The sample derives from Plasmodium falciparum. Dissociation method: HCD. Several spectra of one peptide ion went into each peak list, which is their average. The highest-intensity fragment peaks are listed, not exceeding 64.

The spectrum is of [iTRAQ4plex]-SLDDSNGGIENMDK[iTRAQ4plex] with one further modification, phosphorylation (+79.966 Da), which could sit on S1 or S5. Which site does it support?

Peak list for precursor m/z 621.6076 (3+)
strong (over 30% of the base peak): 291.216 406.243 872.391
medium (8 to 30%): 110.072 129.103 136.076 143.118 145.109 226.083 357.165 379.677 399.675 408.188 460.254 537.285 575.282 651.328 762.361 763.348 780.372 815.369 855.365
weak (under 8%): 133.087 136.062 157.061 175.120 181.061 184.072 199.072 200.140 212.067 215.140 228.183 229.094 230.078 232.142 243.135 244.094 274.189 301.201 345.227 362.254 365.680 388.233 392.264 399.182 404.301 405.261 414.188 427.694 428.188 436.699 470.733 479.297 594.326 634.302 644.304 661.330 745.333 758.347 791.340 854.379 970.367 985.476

b2 at 345.227, b3 at 460.254 and b4 at 575.282 will fit S5 but will not fit S1. S5 bears the modification, and the peptide is [iTRAQ4plex]-SLDDS[Phospho]NGGIENMDK[iTRAQ4plex].

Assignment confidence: 99%
Identified fragments: {"291.216": "y1", "406.243": "y2", "537.285": "y3", "651.328": "y4", "780.372": "y5", "232.142": "b1", "345.227": "b2", "460.254": "b3", "575.282": "b4", "970.367": "b8", "274.189": "y1-17", "388.233": "y2-18", "634.302": "y4-17", "762.361": "y5-18", "763.348": "y5-17", "644.304": "b5-98", "758.347": "b6-98", "815.369": "b7-98", "872.391": "b8-98", "985.476": "b9-98", "215.140": "int(IE-28)", "226.083": "int(EN-18)", "229.094": "int(NGG)", "243.135": "int(IE)", "244.094": "int(EN)", "145.109": "whole tag"}